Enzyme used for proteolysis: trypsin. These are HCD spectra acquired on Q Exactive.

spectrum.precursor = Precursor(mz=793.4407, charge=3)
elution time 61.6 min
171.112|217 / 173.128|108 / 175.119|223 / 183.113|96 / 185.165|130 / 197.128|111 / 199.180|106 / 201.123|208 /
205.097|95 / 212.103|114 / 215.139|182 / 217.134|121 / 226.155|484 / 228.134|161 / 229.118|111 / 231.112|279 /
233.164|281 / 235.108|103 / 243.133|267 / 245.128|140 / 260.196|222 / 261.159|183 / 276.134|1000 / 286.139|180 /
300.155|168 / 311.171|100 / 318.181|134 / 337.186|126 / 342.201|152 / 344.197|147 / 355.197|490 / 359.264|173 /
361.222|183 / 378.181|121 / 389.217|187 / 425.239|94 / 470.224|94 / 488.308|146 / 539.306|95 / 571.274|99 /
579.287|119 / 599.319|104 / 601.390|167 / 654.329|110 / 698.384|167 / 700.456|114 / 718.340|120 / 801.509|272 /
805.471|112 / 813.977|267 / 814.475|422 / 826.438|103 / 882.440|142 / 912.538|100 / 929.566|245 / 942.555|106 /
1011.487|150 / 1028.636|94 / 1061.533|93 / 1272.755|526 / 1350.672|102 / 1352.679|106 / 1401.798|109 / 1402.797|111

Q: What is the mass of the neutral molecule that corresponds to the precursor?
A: A neutral mass of 2377.300 Da follows from (m/z − 1.00728) × 3.

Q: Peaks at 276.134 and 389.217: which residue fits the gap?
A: Difference 113.083, in line with leucine or isoleucine (L/I) (residue mass 113.084).

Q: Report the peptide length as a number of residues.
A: The peptide has 21 residues.

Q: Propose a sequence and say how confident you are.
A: AGFLFTDPKEPFVQTVLQ[Deamidated]VLK - firm, 99%

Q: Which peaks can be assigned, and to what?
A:
  260.20 y2
  276.13 b3
  318.18 internal GFL
  337.19 internal PKE-H2O
  342.20 internal VLQ[Deamidated]
  344.20 internal PFV
  355.20 internal PKE
  359.26 y3
  361.22 a4
  389.22 b4
  470.22 internal DPKE
  488.31 y4
  599.32 internal PKEPF
  601.39 y5
  698.38 internal PKEPFV
  700.46 y6
  801.51 y7
  805.47 y14-NH3 2+
  813.98 y14 2+
  814.48 y14 2+ M+1
  912.54 y8-NH3
  929.57 y8
  1028.64 y9
  1272.76 y11
  1350.67 b12
  1401.80 y12
  1402.80 y12 M+1

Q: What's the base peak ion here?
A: The signal at m/z 276.134 corresponds to b3, namely the first 3 residues (AGF), charge 1+.

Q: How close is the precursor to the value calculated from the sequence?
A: The error is +2.9 ppm, given a calculated m/z of 793.4384.

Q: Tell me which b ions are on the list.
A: b3, b4 and b12.